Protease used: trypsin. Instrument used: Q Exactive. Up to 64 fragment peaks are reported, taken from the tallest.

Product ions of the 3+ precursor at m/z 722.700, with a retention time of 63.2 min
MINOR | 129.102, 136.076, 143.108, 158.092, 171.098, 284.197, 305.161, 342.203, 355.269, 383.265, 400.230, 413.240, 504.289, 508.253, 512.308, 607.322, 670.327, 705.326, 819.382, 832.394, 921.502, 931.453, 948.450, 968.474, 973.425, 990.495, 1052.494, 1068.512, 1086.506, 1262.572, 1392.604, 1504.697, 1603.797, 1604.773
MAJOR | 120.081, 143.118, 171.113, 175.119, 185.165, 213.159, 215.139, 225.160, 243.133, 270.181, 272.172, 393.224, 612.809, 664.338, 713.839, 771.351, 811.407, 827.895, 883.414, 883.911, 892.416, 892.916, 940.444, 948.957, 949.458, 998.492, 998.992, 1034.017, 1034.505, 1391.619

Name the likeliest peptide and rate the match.
VAVIELDSDRQEFGVDAFR (near certain, 99%)

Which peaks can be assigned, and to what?
imm F	120.081
a2	143.118
y1-NH3	158.092
b2	171.113
y1	175.119
internal VI-CO	185.165
internal VI	213.159
internal IE-CO	215.139
internal IE	243.133
b3	270.181
internal AVI	284.197
y2-NH3	305.161
internal VIE	342.203
a4	355.269
b4	383.265
y3	393.224
internal AVIE	413.240
y4	508.253
b5	512.308
y5	607.322
y10++	612.809
y6	664.338
y11++	670.327
y12-NH3++	705.326
y12++	713.839
y13++	771.351
y7	811.407
y14-NH3++	819.382
y14++	827.895
y15-H2O++	883.414
y15++	892.416
y15++ isotope	892.916
y8	940.444
y16++	948.957
y16++ isotope	949.458
y17++	998.492
y17++ isotope	998.992
y18++	1034.017
y18++ isotope	1034.505
y9	1068.512

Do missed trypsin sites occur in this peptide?
The sequence shows 1: after R10.

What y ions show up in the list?
y1, y3, y4, y5, y6, y7, y8, y9, y10, y11, y12, y13, y14, y15, y16, y17 and y18.

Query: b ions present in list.
b2, b3, b4 and b5.

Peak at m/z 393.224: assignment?
The ion at m/z 393.224 is y3, corresponding to the last 3 residues (AFR), charge 1+.